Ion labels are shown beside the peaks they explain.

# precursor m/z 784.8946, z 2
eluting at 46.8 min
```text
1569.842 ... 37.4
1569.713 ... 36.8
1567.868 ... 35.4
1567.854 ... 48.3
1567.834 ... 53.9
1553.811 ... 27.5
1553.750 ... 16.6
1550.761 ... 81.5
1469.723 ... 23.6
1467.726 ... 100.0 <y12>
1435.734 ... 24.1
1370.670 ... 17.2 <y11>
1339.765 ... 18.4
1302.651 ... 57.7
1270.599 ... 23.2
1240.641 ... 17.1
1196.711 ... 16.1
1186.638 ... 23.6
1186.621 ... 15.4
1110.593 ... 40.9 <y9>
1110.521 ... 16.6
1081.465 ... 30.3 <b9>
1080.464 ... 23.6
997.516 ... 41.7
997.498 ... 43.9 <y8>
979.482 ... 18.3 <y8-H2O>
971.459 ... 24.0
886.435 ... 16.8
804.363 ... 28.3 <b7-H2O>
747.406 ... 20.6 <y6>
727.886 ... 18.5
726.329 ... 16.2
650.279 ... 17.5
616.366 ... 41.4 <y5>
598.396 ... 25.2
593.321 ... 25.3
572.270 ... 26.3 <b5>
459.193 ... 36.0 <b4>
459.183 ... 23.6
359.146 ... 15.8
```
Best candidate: TPMELSYMQVEKI
Chance of being right: 0.99
Modifications: none | Theoretical neutral mass: 1567.7626 Da | Backbone bonds with an ion: 7 of 12 | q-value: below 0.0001 | Residues whose order the peaks leave open: M3-E4, S6-Y7, V10-I13

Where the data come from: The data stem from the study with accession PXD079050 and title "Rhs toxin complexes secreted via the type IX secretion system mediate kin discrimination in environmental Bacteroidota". Material from Chryseobacterium nematophagum was analysed. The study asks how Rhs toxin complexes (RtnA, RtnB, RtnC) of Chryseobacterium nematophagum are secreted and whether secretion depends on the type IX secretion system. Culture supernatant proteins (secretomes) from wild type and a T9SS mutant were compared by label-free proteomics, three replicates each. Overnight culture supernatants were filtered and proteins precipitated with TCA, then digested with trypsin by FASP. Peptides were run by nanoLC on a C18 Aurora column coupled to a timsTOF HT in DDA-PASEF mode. Experimental condition: material: culture supernatant (secreted proteins); time: overnight culture; extract: TCA precipitation. Protease: trypsin. Source instrument: timsTOF HT.